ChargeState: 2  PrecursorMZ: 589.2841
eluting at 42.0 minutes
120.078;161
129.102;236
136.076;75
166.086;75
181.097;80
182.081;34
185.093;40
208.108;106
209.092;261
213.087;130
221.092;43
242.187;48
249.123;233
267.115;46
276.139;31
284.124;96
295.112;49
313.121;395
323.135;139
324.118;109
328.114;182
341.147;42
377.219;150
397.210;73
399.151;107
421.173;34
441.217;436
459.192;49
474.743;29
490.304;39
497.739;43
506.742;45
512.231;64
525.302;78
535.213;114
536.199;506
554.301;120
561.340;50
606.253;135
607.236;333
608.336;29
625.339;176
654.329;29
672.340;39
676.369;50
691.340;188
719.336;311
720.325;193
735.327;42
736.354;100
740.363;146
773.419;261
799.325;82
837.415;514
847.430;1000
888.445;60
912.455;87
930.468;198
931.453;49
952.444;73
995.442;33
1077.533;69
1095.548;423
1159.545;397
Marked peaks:
- 166.086: y1 +F
- 313.121: y2 +M(+15.99)
- 441.217: y3 +K
- 554.301: y4 +I
- 625.339: y5 +A
- 740.363: y6 +D
- 837.415: y7 +P
- 952.444: y8 +D
- 341.147: b3 +QPD
- 506.742: b9++
- 249.123: y2-CH4SO
- 295.112: y2-H2O
- 377.219: y3-CH4SO
- 490.304: y4-CH4SO
- 561.340: y5-CH4SO
- 676.369: y6-CH4SO
- 773.419: y7-CH4SO
- 888.445: y8-CH4SO
- 208.108: b2-H2O
- 209.092: b2-NH3
- 323.135: b3-H2O
- 324.118: b3-NH3
- 421.173: b4-NH3
- 535.213: b5-H2O
- 536.199: b5-NH3
- 606.253: b6-H2O
- 607.236: b6-NH3
- 719.336: b7-H2O
- 720.325: b7-NH3
- 847.430: b8-H2O
- 995.442: b9-NH3
- 497.739: b9-H2O++
- 185.093: int PD-CO
- 213.087: int PD
- 242.187: int IK
- 276.139: int KM(+15.99)
- 284.124: int PDA
- 328.114: int DPD
- 397.210: int PDAI
- 399.151: int DPDA
- 525.302: int PDAIK
- 672.340: int PDAIKM(+15.99)
Match: QPDPDAIKM(+15.99)F
How sure: 99%
Precursor mass error: +4.4 ppm
Share of listed intensity explained: 74%
Measured neutral mass: 1176.554 Da

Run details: In terms of species, the sample is from Homo sapiens. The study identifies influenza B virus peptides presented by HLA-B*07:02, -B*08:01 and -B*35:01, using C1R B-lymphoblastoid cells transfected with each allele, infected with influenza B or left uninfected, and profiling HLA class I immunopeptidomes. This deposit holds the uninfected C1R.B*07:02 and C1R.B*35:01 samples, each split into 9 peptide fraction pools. Sample details: strain: C1R.B*35:01; material: B-lymphoblastoid cells; genotype: transfected with HLA-B*35:01; treatment: uninfected; extract: HLA class I peptides immunopurified with W6/32 antibody; fraction: pool 2. Protease: none. Instrument = Q Exactive.